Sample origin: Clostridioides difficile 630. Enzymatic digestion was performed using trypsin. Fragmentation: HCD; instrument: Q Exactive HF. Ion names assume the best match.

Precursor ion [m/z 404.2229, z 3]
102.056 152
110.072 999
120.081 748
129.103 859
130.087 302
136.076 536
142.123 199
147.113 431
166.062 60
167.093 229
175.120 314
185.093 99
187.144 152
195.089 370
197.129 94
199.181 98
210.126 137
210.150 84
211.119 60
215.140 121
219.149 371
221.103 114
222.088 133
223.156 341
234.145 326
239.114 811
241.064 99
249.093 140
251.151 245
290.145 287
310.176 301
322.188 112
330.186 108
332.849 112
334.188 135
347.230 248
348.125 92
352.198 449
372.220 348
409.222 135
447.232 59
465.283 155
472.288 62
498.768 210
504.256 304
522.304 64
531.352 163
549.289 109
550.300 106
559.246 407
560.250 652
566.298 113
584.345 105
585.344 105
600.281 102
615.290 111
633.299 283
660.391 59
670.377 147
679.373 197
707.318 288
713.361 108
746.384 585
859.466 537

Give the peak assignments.
Imm-H = 110.072, y(1)-H2O = 129.103, y(6) = 746.384, y(7) = 859.466, Imm-Y = 136.076, b(3) = 352.198, y(1) = 147.113, y(4) = 504.256, y(1)-NH3 = 130.087, y(2) = 310.176, y(5) = 633.299, y(8) 2+ = 498.768, b(4) = 465.283, a(2) = 187.144, Imm-E = 102.056, b(3)-H2O = 334.188, b(2) = 215.140, y(8) 3+ = 332.849, y(5)-H2O = 615.290, y(9) 2+ = 549.289, b(2)-H2O = 197.129, y(3) = 447.232

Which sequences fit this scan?
ITHILEGHYK 99%